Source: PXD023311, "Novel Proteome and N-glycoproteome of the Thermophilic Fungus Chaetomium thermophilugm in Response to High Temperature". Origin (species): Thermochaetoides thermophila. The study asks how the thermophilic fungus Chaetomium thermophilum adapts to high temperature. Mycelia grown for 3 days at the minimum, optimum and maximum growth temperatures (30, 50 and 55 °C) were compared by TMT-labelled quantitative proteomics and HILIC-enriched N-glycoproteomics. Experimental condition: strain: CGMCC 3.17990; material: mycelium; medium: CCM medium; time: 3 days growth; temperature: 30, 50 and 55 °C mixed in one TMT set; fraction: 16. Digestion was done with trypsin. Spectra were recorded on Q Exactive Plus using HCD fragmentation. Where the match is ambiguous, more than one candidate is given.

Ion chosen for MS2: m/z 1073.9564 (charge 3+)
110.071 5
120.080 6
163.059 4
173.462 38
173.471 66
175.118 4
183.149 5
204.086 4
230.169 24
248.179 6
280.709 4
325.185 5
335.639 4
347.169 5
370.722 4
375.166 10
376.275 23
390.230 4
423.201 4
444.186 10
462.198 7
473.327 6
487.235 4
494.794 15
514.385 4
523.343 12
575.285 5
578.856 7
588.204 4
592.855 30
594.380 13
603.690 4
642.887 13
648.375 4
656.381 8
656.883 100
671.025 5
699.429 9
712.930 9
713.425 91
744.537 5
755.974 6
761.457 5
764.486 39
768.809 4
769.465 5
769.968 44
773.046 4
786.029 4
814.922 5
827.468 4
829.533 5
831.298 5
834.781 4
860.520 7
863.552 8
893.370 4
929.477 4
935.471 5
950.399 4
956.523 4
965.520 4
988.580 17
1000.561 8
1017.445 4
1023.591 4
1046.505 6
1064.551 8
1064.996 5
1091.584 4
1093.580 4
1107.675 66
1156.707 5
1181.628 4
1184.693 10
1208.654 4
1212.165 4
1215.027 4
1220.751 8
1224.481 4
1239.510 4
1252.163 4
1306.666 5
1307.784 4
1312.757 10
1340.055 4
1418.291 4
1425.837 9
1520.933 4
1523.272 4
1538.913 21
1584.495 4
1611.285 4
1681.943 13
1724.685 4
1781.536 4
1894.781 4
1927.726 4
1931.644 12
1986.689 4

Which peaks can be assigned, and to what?
y_1	376.275
y_2	523.343
y_3	594.380
y_5	764.486
y_6	863.552
y_8	1107.675
y_9	1220.751
y_10	1307.784
y_13	1681.943
b_4	860.520
b_5	988.580
b_5²⁺	494.794
b_7	1184.693
b_7²⁺	592.855
b_8	1312.757
b_8²⁺	656.883
b_9	1425.837
b_9²⁺	713.425
b_10	1538.913
b_10²⁺	769.968
b_14²⁺	1000.561
b_8-NH3²⁺	648.375
b_10-NH3²⁺	761.457
a_7	1156.707
internal QPV	325.185
internal PYN	375.166
internal PYNS	462.198
F immonium	120.080
cleaved tag	230.169

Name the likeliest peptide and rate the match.
(+229.16)-SK(+229.16)GEQPVQLLPYNSLPFVGLAFK(+229.16)
ID confidence: 0.99